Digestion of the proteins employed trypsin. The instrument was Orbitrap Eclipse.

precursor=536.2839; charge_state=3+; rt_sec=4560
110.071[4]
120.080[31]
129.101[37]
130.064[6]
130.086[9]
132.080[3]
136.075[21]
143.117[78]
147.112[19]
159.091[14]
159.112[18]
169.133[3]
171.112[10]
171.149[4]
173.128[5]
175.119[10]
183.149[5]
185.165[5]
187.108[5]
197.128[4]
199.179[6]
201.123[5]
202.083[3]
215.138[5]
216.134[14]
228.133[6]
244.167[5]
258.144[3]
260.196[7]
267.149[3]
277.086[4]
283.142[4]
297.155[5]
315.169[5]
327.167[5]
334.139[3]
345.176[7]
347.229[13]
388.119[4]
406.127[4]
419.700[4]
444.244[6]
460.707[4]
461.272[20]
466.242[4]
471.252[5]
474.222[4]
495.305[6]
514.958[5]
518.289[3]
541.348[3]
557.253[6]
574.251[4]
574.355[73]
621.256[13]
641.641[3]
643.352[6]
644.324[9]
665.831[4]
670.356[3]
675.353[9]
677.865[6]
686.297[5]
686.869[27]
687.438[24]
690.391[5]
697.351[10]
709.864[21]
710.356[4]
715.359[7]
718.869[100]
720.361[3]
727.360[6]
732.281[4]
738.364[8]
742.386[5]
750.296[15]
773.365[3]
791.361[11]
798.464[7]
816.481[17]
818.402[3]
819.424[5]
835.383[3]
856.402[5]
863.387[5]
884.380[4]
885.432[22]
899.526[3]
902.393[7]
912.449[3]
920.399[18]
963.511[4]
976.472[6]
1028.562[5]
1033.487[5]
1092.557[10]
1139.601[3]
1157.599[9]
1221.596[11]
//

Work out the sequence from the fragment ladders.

The precursor is at m/z 536.2839, its charge is 3+, and its neutral mass is 1605.830 Da.

y series, read from the C-terminus, beginning at water plus a proton (19.018):
y1 147.112: +128.094 = K
y2 260.196: +113.084 = L/I
y3 347.229: +87.033 = S
y4 461.272: +114.043 = N
y5 574.355: +113.083 = L/I
y6 687.438: +113.083 = L/I
y7 816.481: +129.043 = E
y8 963.511: +147.030 = M(+15.99)
y9 1092.557: +129.046 = E
y10 1221.596: +129.039 = E
Whole peptide (MH+) minus the last y ion: 385.24 = an unassigned stretch

b series, read from the N-terminus, starting from a proton (1.007):
b2 171.112: +170.105 = possibly A + V, or G + L/I (order not shown)
b3 258.144: +87.032 = S
b(n) 644.324: +386.180 = an unassigned stretch
b(n) 791.361: +147.037 = M(+15.99)
b(n) 920.399: +129.038 = E
b(n) 1033.487: +113.088 = L/I

The complement of y 1221.596 lies 128.10 from b 258.144: K

Together the steps give [170.105 Da]SKEEM[Oxidation]ELLNSLK, with each open stretch written as its mass. L stands for leucine or isoleucine, which have the same mass.

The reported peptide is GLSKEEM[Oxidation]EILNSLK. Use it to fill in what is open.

170.105 = GL (calculated 170.106)
Peptide mass: 1605.828 Da (calculated).

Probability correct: 99%
Assignments: y1-H2O 129.101; y1-NH3 130.086; a2 143.117; y1 147.112; b2 171.112; LS-CO internal 173.128; LS internal 201.123; NS internal 202.083; SK internal 216.134; LN internal 228.133; b3 258.144; y2 260.196; EM[Oxidation] internal 277.086; SKE-H2O internal 327.167; SKE internal 345.176; y3 347.229; EEM[Oxidation]-H2O internal 388.119; EEM[Oxidation] internal 406.127; y4-NH3 444.244; b8²⁺ 460.707; y4 461.272; SKEE internal 474.222; y5 574.355; y11-CH4SO²⁺ 643.352; b6 644.324; y11²⁺ 675.353; y12-CH4SO²⁺ 686.869; y6 687.438; y12-H2O²⁺ 709.864; y12-NH3²⁺ 710.356; y12²⁺ 718.869; b7-CH4SO 727.360; b7 791.361; y7-H2O 798.464; y7 816.481; b8-CH4SO 856.402; b8-H2O 902.393; b8 920.399; y8 963.511; y9-CH4SO 1028.562; b9 1033.487; y9 1092.557; y10-CH4SO 1157.599; y10 1221.596